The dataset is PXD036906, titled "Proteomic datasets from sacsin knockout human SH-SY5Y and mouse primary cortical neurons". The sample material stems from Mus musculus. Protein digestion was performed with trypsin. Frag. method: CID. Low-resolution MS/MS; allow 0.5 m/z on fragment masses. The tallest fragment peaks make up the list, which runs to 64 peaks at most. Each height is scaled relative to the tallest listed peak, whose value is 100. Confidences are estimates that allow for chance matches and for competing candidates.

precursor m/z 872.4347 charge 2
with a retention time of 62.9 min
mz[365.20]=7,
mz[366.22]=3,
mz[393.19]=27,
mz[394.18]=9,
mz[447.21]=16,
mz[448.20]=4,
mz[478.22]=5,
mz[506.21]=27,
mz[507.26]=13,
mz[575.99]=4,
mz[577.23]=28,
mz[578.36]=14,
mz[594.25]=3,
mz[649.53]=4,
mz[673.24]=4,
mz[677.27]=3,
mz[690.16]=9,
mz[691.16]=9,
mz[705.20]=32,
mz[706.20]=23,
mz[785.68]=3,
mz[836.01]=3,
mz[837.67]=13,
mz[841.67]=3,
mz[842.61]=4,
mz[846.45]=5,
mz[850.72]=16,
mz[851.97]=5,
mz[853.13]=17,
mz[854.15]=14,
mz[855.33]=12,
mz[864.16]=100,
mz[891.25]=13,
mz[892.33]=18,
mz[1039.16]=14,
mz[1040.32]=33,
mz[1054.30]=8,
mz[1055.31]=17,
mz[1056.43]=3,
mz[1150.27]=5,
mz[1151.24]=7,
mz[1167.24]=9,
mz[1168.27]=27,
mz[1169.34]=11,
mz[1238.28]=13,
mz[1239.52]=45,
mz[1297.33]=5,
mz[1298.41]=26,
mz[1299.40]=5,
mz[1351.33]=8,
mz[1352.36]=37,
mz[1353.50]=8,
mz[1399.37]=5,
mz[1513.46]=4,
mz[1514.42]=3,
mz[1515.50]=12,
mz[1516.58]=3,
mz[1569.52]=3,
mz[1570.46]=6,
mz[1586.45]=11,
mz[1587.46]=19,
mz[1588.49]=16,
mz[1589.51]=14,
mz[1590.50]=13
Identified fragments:
m/z 447.21: y(4)
m/z 575.99: y(5) +E
m/z 690.16: y(6) +N
m/z 853.13: y(7) +Y
m/z 1039.16: y(8) +W
m/z 1167.24: y(9) +Q
m/z 1238.28: y(10) +A
m/z 1351.33: y(11) +L
m/z 393.19: b(1) +[+229.1629]-Y
m/z 506.21: b(2) +L
m/z 577.23: b(3) +A
m/z 705.20: b(4) +Q
m/z 891.25: b(5) +W
m/z 1054.30: b(6) +Y
m/z 1168.27: b(7) +N
m/z 1297.33: b(8) +E
m/z 1569.52: b(11) +TNG
m/z 673.24: y(6)-NH3
m/z 365.20: a(1)
m/z 478.22: a(2)
m/z 677.27: a(4)
m/z 864.16: precursor-NH3++
m/z 394.18: b(1) iso1
m/z 448.20: y(4) iso1
m/z 1169.34: b(7) iso1
Putative IDs:
#1 [+229.1629]-YLAQWYNETNGR: 99%
Modifications: a TMT 6/10/11-plex tag on the N-terminus; Molecular formula: C76[13C]4H115N20[15N]O23; Calculated monoisotopic mass: 1742.8579 Da; Precursor error: -1.8 ppm; Precursor neutral mass: 1742.855 Da; Order taken from the database: T9-G11